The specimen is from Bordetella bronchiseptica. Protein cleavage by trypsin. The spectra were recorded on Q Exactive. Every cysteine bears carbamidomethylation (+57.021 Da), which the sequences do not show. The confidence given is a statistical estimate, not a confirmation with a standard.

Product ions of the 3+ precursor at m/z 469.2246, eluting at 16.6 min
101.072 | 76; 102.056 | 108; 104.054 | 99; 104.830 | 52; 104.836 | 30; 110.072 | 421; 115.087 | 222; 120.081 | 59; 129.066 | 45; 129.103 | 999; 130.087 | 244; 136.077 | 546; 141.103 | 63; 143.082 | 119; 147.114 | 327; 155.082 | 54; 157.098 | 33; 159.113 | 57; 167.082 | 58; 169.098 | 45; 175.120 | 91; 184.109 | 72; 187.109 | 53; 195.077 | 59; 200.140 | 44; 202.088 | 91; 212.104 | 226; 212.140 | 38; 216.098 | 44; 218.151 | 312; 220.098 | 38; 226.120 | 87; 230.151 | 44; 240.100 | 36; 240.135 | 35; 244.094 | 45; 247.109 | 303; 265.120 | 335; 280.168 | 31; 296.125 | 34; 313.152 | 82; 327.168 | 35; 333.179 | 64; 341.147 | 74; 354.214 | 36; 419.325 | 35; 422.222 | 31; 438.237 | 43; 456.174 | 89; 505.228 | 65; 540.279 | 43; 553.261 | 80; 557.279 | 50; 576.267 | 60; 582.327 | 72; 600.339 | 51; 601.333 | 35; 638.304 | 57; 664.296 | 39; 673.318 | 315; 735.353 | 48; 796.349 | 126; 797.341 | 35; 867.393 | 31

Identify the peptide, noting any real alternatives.
EYPNTKPAGDDAK, firm

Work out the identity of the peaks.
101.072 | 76 ?; 102.056 | 108 a1; 104.054 | 99 ?; 104.830 | 52 ?; 104.836 | 30 ?; 110.072 | 421 ?; 115.087 | 222 ?; 120.081 | 59 ?; 129.066 | 45 ?; 129.103 | 999 y1-H2O; 130.087 | 244 y1-NH3; 136.077 | 546 imm Y; 141.103 | 63 ?; 143.082 | 119 ?; 147.114 | 327 y1; 155.082 | 54 ?; 157.098 | 33 ?; 159.113 | 57 ?; 167.082 | 58 ?; 169.098 | 45 ?; 175.120 | 91 ?; 184.109 | 72 ?; 187.109 | 53 ?; 195.077 | 59 ?; 200.140 | 44 y2-H2O; 202.088 | 91 ?; 212.104 | 226 ?; 212.140 | 38 ?; 216.098 | 44 ?; 218.151 | 312 y2; 220.098 | 38 ?; 226.120 | 87 int(PAG); 230.151 | 44 ?; 240.100 | 36 ?; 240.135 | 35 ?; 244.094 | 45 int(AGD); 247.109 | 303 ?; 265.120 | 335 a2; 280.168 | 31 ?; 296.125 | 34 ?; 313.152 | 82 int(PNT); 327.168 | 35 ?; 333.179 | 64 y3; 341.147 | 74 int(PAGD); 354.214 | 36 int(KPAG); 419.325 | 35 ?; 422.222 | 31 ?; 438.237 | 43 ?; 456.174 | 89 int(PAGDD); 505.228 | 65 y5; 540.279 | 43 ?; 553.261 | 80 ?; 557.279 | 50 y11++; 576.267 | 60 y6; 582.327 | 72 ?; 600.339 | 51 ?; 601.333 | 35 ?; 638.304 | 57 ?; 664.296 | 39 ?; 673.318 | 315 y7; 735.353 | 48 ?; 796.349 | 126 ?; 797.341 | 35 ?; 867.393 | 31 ?

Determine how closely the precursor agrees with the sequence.
Since the calculated m/z is 469.2247, the error works out to -0.1 ppm.

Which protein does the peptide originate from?
NMT1/THI5-like protein (L490_0930, A0ABR4RGM3), residues 262 to 274.

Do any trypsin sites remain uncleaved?
There are none.